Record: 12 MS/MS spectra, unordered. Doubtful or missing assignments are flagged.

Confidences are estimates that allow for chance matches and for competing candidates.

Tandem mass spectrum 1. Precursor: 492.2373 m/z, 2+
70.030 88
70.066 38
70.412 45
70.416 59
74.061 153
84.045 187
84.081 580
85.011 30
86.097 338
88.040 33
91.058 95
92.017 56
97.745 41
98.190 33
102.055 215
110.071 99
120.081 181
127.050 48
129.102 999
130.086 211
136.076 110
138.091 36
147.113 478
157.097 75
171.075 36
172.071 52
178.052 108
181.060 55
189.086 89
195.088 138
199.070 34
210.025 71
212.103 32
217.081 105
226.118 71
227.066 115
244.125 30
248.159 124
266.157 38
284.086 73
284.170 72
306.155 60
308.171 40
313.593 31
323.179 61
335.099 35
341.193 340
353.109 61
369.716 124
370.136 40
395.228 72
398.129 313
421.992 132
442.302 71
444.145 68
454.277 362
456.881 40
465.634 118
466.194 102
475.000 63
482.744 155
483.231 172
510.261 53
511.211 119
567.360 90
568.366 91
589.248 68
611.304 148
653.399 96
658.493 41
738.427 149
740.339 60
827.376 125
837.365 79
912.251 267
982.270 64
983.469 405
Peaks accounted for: 147.113 is y1 | 248.159 is y2 | 395.228 is y3 | 510.261 is y4 | 611.304 is y5 | 306.155 is y5++ | 740.339 is y6 | 827.376 is y7 | 157.097 is b1 | 244.125 is b2 | 589.248 is b5 | 837.365 is b7 | 130.086 is y1-NH3 | 226.118 is b2-H2O | 129.102 is a1 | 483.231 is precursor-H2O++ | 983.469 is precursor | 74.061 is Imm-T | 84.045 is Imm-E-H2O | 84.081 is Imm-K-NH3 | 88.040 is Imm-D | 102.055 is Imm-E | 120.081 is Imm-F
Peptide candidates:
1. [Formyl]-KSETDFTK	90%
Modifications: formylation on the N-terminus | Molecular formula: C42H66N10O17 | Calculated mass: 982.4607 Da | Precursor mass error: -0.7 ppm | Observed mass: 982.460 Da

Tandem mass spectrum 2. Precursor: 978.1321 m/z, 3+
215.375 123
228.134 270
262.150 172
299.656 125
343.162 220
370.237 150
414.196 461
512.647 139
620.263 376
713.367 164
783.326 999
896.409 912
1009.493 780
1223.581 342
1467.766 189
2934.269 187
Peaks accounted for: 262.150 is y2 | 620.263 is y5 | 783.326 is y6 | 896.409 is y7 | 1009.493 is y8 | 1223.581 is y10 | 228.134 is b2 | 343.162 is b3 | 414.196 is b4
Peptide candidates:
1. NIDAINNFAQASSAYQDVLLYENDSR picked at isotope +1	90%
Modifications: none | Molecular formula: C126H191N35O46 | Calculated mass: 2930.3682 Da | From protein: Uncharacterized protein (SAMN05444388_105184, A0A1M5NZY9) | Protein positions: 77-102 | Protein's organism: Flavobacterium johnsoniae | Observed mass: 2931.374 Da (M+1 peak)

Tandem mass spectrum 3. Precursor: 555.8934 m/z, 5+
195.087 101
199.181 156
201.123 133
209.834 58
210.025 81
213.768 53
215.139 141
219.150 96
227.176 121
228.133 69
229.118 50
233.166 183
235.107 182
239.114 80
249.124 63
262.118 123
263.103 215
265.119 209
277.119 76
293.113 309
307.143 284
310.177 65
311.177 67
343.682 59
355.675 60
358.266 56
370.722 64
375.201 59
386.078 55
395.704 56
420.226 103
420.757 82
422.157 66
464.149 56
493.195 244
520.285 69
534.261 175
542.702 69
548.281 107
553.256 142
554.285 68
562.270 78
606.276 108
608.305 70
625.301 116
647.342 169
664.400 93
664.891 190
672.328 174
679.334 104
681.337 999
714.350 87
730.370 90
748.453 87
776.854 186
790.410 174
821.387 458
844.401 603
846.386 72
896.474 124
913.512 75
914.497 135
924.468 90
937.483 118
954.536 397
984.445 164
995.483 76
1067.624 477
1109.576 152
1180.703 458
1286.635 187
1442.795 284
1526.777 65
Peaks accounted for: 370.722 is y6++ | 954.536 is y8 | 1067.624 is y9 | 1180.703 is y10 | 664.400 is y11++ | 1442.795 is y12 | 293.113 is b2 | 422.157 is b3 | 493.195 is b4 | 606.276 is b5 | 553.256 is b9++ | 265.119 is a2
Peptide candidates:
1. YEEALQDKQQVDFLLDVHNTIKK picked at isotope +1	99%
Modifications: none | Molecular formula: C124H196N32O40 | Calculated mass: 2773.4287 Da | From protein: Subtilase family protein (SAMN05444388_101751, A0A1M5H8U8) | Protein positions: 170-192 | Protein's organism: Flavobacterium johnsoniae | Observed mass: 2774.431 Da (M+1 peak)

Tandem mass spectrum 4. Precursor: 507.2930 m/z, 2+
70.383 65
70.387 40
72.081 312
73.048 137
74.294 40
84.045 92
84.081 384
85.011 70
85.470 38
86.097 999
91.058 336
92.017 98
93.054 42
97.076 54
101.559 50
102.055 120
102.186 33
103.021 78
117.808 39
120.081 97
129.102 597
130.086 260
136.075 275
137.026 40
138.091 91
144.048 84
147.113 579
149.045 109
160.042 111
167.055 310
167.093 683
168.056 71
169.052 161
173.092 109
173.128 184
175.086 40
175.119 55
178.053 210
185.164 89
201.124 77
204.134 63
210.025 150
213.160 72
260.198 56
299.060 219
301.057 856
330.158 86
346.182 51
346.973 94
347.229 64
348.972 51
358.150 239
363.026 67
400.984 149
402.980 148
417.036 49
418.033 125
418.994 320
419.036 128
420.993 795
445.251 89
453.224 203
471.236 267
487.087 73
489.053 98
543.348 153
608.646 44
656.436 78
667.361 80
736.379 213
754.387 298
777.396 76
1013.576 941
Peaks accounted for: 147.113 is y1 | 260.198 is y2 | 347.229 is y3 | 543.348 is y5 | 656.436 is y6 | 358.150 is b2 | 471.236 is b3 | 667.361 is b5 | 754.387 is b6 | 129.102 is y1-H2O | 130.086 is y1-NH3 | 453.224 is b3-H2O | 736.379 is b6-H2O | 167.093 is a1 | 330.158 is a2 | 1013.576 is precursor | 72.081 is Imm-V | 84.081 is Imm-K-NH3 | 86.097 is Imm-L/I | 136.075 is Imm-Y
Peptide candidates:
1. H[Carbamidomethyl]YLPVSIK	55%
2. [Carbamidomethyl]-HYLPVSIK	10%
Observed mass: 1012.571 Da

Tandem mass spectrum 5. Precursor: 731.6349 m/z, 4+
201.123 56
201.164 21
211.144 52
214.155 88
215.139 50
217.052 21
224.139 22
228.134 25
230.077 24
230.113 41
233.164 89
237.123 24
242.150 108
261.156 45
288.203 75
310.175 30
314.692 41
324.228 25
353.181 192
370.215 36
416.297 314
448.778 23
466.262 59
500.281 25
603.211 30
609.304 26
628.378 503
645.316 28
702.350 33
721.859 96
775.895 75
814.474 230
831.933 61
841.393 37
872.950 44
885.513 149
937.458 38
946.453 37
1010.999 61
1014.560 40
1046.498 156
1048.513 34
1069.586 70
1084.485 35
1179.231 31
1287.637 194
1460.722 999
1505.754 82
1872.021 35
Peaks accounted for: 416.297 is y3 | 628.378 is y5 | 314.692 is y5++ | 814.474 is y7 | 885.513 is y8 | 1014.560 is y9 | 242.150 is b2 | 224.139 is b2-H2O | 353.181 is b3-NH3 | 466.262 is b4-NH3 | 1010.999 is b16-NH3++ | 214.155 is a2 | 215.139 is int(IT) | 230.113 is int(TQ)
Peptide candidates:
1. QLQIFFYNHIDFITQEASVPDIRK picked at isotope +1	90%
Modifications: none | Molecular formula: C136H204N34O38 | Calculated mass: 2921.5076 Da | From protein: S1/P1 Nuclease (SAMN05444388_110104, A0A1M5SRC4) | Protein positions: 39-62 | Protein's organism: Flavobacterium johnsoniae | Observed mass: 2922.510 Da (M+1 peak)

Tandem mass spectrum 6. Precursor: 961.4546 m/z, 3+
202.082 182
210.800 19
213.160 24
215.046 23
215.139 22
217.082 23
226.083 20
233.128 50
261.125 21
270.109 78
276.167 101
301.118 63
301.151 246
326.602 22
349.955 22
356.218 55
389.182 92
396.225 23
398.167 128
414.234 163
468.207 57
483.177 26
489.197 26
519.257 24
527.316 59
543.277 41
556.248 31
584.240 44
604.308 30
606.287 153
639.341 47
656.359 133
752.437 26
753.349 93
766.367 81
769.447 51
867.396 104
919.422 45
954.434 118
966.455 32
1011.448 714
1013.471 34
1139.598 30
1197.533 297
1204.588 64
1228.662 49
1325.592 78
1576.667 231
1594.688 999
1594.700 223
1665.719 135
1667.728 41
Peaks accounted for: 276.167 is y2 | 519.257 is y4 | 606.287 is y5 | 753.349 is y6 | 867.396 is y7 | 954.434 is y8 | 1011.448 is y9 | 1197.533 is y10 | 1325.592 is y11 | 1594.688 is y14 | 1665.719 is y15 | 202.082 is b2 | 301.151 is b3 | 414.234 is b4 | 527.316 is b5 | 656.359 is b6 | 769.447 is b7 | 1576.667 is y14-H2O | 396.225 is b4-H2O | 639.341 is b6-NH3 | 213.160 is int(VL) | 215.139 is int(IT) | 217.082 is int(SE) | 270.109 is int(PGD) | 356.218 is int(LLE) | 398.167 is int(PGDQ)
Peptide candidates:
1. SNVLLEITSEEAPGDQWGSNFSNETR picked at isotope +2	90%
Modifications: none | Molecular formula: C122H186N34O47 | Calculated mass: 2879.3210 Da | From protein: DUF4468 domain-containing protein (SAMN05444388_101838, A0A1M5HF90) | Protein positions: 154-179 | Protein's organism: Flavobacterium johnsoniae | Observed mass: 2881.342 Da (M+2 peak)

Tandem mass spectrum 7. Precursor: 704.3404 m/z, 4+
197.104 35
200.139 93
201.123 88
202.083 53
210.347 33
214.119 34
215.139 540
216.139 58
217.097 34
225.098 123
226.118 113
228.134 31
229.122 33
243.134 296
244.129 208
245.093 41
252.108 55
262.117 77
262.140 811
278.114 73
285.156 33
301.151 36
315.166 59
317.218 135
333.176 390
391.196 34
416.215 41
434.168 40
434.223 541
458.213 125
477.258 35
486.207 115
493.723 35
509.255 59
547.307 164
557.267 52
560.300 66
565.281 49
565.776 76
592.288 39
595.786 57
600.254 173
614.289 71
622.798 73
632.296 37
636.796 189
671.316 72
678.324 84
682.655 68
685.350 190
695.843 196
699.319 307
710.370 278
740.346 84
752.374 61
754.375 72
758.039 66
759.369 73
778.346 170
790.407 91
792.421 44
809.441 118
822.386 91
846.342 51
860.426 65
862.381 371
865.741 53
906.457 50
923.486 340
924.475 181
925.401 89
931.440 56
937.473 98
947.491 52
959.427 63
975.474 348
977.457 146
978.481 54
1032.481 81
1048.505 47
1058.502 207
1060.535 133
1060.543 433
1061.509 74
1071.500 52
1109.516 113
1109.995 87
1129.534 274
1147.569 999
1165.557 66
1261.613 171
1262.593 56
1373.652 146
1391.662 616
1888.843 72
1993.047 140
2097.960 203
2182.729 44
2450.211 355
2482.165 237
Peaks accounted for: -
Peptide candidates: no reliable match
Observed mass: 2813.332 Da

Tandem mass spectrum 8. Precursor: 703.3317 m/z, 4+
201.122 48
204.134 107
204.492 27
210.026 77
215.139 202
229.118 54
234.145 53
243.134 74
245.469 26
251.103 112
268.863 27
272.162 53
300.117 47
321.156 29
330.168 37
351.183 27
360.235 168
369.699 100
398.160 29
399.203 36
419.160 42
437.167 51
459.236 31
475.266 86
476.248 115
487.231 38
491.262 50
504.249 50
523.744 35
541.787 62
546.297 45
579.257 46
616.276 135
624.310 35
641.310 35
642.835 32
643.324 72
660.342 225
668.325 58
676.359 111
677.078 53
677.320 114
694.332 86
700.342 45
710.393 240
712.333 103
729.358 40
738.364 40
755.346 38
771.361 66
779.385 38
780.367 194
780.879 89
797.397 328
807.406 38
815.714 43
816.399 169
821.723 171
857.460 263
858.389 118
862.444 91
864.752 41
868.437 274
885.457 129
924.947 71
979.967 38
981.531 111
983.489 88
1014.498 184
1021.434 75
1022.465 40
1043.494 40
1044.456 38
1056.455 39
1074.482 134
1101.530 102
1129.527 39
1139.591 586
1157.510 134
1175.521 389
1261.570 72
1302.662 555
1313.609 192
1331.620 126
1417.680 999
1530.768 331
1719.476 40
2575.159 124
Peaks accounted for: 204.134 is y2 | 504.249 is y5 | 641.310 is y6 | 321.156 is y6++ | 712.333 is y7 | 983.489 is y10 | 1261.570 is y12 | 738.364 is y14++ | 771.361 is y22+++ | 668.325 is b13++ | 694.332 is y7-H2O | 807.406 is y8-H2O | 1129.527 is y11-NH3 | 729.358 is y14-H2O++
Peptide candidates:
1. AKIEGAGMAFETETIDYGTIAHNADGK	75%
Observed mass: 2809.298 Da

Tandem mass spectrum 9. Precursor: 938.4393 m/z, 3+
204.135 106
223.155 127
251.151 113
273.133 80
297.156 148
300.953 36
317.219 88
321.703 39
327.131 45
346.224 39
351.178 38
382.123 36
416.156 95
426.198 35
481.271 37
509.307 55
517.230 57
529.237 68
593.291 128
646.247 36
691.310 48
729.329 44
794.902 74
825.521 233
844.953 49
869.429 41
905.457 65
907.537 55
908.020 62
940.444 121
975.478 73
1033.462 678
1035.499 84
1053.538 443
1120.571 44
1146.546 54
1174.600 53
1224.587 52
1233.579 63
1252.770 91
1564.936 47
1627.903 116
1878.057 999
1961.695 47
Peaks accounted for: 204.135 is y2 | 593.291 is y5 | 1033.462 is y9 | 517.230 is y9++ | 1146.546 is y10 | 1233.579 is y11 | 416.156 is b3 | 529.237 is b4 | 1174.600 is b10 | 273.133 is a2 | 327.131 is int(PDN)
Peptide candidates:
1. [Carbamidomethyl]-GWDLYKPASVYNESLPDNNPYEGK	30%
2. GWD[Carbamidomethyl]LYKPASVYNESLPDNNPYEGK	10%
Observed mass: 2812.296 Da

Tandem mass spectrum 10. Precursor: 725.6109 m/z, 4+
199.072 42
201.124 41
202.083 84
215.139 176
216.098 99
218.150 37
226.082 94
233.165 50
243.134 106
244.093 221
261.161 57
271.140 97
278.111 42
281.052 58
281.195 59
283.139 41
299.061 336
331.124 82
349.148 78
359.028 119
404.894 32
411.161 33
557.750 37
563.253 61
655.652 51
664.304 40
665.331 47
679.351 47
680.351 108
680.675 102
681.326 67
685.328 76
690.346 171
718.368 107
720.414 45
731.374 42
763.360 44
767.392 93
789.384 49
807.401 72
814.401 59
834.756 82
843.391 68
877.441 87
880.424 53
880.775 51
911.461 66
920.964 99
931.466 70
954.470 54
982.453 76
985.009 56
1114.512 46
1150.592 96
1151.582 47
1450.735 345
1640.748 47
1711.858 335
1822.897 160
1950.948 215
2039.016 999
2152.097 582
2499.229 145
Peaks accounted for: 218.150 is y2 | 679.351 is y6 | 807.401 is y7 | 954.470 is y8 | 1711.858 is y14 | 2039.016 is y17 | 680.351 is y17+++ | 2152.097 is y18 | 271.140 is b3 | 201.124 is y2-NH3 | 789.384 is y7-H2O | 1822.897 is y15-NH3 | 911.461 is y15-H2O++ | 1950.948 is y16-NH3 | 843.391 is b8-H2O | 202.083 is int(SN) | 216.098 is int(QS) | 226.082 is int(NE-H2O) | 233.165 is int(FL-CO) | 244.093 is int(NE) | 261.161 is int(FL) | 331.124 is int(NES) | 349.148 is int(SNF)
Peptide candidates:
1. GVNESNFLAQQSLKD[Carbamidomethyl]EKFQNEAFAK	10%
2. GVNESNFLAQQSLKDE[Carbamidomethyl]KFQNEAFAK	10%
3. GVNESNFLAQQSLKDEK[Carbamidomethyl]FQNEAFAK	10%
4. GVNESNFLAQQSLK[Carbamidomethyl]DEKFQNEAFAK	5%
Observed mass: 2898.414 Da

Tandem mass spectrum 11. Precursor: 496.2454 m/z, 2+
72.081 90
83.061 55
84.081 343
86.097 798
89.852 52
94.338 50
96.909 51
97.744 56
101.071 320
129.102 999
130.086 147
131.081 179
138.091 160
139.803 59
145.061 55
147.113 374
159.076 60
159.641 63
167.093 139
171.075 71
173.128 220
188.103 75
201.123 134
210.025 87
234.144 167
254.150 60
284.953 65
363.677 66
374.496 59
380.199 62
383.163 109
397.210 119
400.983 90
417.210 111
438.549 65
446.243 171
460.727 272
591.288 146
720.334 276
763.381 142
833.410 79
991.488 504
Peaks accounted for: 147.113 is y1 | 234.144 is y2 | 397.210 is y3 | 591.288 is y4 | 720.334 is y5 | 833.410 is y6 | 417.210 is y6++ | 460.727 is y7++ | 159.076 is b2 | 129.102 is y1-H2O | 130.086 is y1-NH3 | 254.150 is b3-H2O | 131.081 is a2 | 991.488 is precursor | 84.081 is Imm-K-NH3 | 86.097 is Imm-L/I
Peptide candidates:
1. ASIEH[Carbamidomethyl]YSK	75%
Observed mass: 990.476 Da

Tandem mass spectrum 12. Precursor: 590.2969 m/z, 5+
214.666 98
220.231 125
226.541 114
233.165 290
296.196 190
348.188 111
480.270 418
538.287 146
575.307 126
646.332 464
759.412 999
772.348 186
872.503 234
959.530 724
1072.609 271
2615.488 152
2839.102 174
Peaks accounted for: 646.332 is y5 | 759.412 is y6 | 872.503 is y7 | 959.530 is y8 | 480.270 is y8++ | 1072.609 is y9
Peptide candidates:
1. EKDYEAAYKESLDNAFISIIAQHYK picked at isotope +1	60%
Observed mass: 2946.448 Da (M+1 peak)

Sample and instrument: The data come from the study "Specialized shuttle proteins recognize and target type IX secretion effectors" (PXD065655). Organism of origin: Flavobacterium johnsoniae. Digestion protease: trypsin. Acquisition instrument: Q Exactive Plus. Fragment m/z values are singly charged equivalents where a charge could be assigned, and as recorded otherwise.